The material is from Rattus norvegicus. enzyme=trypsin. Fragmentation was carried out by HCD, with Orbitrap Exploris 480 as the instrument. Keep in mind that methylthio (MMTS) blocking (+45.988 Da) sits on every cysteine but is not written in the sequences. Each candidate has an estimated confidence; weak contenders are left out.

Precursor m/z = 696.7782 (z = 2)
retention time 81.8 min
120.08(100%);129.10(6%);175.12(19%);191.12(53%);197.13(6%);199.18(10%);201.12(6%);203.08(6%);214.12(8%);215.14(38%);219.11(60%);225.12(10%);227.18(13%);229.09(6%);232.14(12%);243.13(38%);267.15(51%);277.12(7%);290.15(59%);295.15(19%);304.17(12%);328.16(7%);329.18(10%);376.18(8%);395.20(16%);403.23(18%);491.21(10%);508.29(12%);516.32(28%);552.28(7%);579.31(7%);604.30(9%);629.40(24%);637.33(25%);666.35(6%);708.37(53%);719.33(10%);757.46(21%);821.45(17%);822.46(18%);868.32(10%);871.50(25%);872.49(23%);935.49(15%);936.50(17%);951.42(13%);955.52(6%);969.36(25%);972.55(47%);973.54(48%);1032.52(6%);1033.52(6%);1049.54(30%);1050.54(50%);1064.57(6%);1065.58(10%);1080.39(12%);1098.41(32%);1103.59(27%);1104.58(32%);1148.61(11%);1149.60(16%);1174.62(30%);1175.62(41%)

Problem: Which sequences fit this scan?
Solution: FFETCDLDNDK, 99%

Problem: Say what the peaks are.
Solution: imm. F (120.08) | a2 (267.15) | y9 (1098.41) | y8 (969.36) | b2 (295.15) | y9-H2O (1080.39) | y4 (491.21) | y6 (719.33) | y7 (868.32) | y5 (604.30) | y3 (376.18) | y1-H2O (129.10)
Probably co-isolated: ELVNNLAEIYGR, 2+, precursor 695.87. Ions: y1 (175.12) | y2 (232.14) | b2 (243.13) | y3 (395.20) | y4 (508.29) | y5 (637.33) | y6 (708.37) | y7 (821.45) | y8 (935.49) | y9 (1049.54) | y10 (1148.61)